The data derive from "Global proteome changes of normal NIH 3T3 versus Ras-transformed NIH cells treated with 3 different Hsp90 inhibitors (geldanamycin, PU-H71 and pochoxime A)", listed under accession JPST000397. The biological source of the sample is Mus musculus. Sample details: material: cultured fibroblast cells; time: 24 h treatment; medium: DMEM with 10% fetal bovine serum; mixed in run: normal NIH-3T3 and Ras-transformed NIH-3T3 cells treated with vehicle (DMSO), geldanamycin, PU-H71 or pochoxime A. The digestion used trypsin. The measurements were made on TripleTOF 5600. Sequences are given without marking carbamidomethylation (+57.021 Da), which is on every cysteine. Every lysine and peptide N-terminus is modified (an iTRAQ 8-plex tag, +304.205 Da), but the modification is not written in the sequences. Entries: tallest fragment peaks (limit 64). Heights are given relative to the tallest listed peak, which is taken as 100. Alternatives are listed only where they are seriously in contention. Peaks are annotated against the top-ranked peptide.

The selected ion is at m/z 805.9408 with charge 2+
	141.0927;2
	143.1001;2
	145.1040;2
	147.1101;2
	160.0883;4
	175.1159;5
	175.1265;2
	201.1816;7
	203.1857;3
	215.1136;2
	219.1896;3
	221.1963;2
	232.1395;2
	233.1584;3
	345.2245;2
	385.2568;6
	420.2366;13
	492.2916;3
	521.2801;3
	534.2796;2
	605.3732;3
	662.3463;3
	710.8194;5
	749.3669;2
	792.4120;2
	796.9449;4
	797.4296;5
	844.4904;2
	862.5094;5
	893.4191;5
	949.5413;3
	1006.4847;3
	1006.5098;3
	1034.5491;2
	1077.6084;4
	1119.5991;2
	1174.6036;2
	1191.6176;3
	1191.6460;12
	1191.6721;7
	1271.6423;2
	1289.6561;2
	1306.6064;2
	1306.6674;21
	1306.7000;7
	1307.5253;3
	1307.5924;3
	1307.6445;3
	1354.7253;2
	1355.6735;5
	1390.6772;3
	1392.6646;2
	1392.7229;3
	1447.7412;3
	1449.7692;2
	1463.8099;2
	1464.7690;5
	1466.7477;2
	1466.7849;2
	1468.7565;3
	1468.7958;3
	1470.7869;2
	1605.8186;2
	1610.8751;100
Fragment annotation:
- 175.12: y1 +R
- 232.14: y2 +G
- 345.22: y3 +I
- 492.29: y4 +F
- 605.37: y5 +L
- 862.51: y8 +GSL
- 949.54: y9 +S
- 1077.61: y10 +Q
- 1191.65: y11 +N
- 420.24: b1 +D
- 534.28: b2 +N
- 662.35: b3 +Q
- 749.37: b4 +S
- 893.42: b6 +GS
- 1006.51: b7 +L
- 1119.60: b8 +L
- 215.11: y2-NH3
- 844.49: y8-H2O
- 1174.60: y11-NH3
- 796.94: precursor-H2O++
- 797.43: precursor-NH3++
- 1610.88: precursor
Top candidate: DNQSGSLLFIGR (0.99)
Monoisotopic mass: 1609.8731 Da | Mass error: -3.7 ppm | Intensity explained: 55% | Cleavages seen: 10 of 11 | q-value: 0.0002 | Source protein: Serpin H1 (Serpinh1, P19324) | Species: Mus musculus | Order taken from the database: G5-S6